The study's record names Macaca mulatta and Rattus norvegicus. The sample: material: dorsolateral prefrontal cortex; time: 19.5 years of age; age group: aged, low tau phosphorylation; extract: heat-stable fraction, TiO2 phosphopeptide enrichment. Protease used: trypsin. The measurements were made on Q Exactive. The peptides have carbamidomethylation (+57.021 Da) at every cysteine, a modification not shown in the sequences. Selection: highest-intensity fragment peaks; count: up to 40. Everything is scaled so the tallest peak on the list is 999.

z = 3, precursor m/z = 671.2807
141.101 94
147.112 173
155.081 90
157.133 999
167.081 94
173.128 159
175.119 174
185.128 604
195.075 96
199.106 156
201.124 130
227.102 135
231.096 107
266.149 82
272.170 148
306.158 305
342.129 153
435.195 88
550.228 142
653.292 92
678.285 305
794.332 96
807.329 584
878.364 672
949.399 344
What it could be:
1. ALEPEDLS(ph)QAAEQDEMR (99%)
Chemical formula: C78H127N22O36PS; Mass error: -1.9 ppm; Matched intensity: 77%; Bonds covered: 9 of 16; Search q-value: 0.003; Organism: Macaca mulatta; Measured neutral mass: 2010.820 Da; Cleavage: one end was not made by the enzyme
Fragment ions:
ion	m/z
a2+	157.133
y1+	175.119
b2+	185.128
int(EP-CO)	199.106
int(EP)	227.102
y2+	306.158
int(PED)	342.129
y3+	435.195
y4+	550.228
y5+	678.285
y6+	807.329
y7+	878.364
y8+	949.399